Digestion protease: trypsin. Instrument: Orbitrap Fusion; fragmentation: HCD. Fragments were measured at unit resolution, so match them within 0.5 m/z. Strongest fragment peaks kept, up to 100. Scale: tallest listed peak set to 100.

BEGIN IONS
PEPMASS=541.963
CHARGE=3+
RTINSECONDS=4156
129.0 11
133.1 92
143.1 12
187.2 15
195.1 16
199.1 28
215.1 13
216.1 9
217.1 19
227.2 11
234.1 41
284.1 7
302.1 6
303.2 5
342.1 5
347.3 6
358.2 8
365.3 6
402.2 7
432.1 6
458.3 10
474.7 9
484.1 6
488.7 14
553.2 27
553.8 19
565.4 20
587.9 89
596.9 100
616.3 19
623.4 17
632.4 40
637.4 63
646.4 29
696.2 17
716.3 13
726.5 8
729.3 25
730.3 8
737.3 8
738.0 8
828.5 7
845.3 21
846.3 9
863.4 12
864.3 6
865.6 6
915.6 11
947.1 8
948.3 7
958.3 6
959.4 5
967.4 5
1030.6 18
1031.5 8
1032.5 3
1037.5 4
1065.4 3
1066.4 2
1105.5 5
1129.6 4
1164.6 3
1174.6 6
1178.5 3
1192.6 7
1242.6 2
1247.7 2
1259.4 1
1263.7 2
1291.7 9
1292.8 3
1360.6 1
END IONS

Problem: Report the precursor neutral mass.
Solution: 1622.867 Da [(m/z − 1.00728) × 3].

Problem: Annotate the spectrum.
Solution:
- 133.1: y(1)
- 234.1: y(2)
- 227.2: b(2)
- 342.1: b(3)
- 726.5: b(6)
- 863.4: b(7)
- 488.7: b(8)²⁺
- 1105.5: b(9)
- 553.2: b(9)²⁺
- 1192.6: b(10)
- 596.9: b(10)²⁺
- 1291.7: b(11)
- 646.4: b(11)²⁺
- 696.2: b(12)²⁺
- 217.1: y(2)-NH3
- 1037.5: y(9)-NH3
- 1174.6: b(10)-H2O
- 587.9: b(10)-H2O²⁺
- 637.4: b(11)-H2O²⁺
- 199.1: a(2)
- 864.3: b(7)+i
- 1292.8: b(11)+i

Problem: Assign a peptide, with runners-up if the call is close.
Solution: ILDDLRHLESVVTN, probability 99%

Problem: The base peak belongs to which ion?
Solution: Ion b(10)²⁺ is the peak at m/z 596.9: the first 10 residues (ILDDLRHLES), charge 2+.

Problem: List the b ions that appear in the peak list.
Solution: b2, b3, b6, b7, b8, b9, b10, b11 and b12.